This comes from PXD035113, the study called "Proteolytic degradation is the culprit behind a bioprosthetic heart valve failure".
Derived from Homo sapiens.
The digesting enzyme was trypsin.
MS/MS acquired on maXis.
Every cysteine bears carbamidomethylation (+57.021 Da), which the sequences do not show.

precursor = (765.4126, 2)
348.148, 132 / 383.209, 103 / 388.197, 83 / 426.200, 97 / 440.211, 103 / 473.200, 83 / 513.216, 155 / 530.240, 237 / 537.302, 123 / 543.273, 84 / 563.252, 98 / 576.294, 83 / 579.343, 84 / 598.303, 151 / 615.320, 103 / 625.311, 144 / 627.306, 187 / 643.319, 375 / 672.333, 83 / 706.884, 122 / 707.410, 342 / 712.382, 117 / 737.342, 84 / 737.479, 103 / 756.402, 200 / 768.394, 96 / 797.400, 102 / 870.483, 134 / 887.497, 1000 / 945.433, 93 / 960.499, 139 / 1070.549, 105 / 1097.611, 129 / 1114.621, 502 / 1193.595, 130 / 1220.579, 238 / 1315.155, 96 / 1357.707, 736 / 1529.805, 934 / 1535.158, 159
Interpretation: none found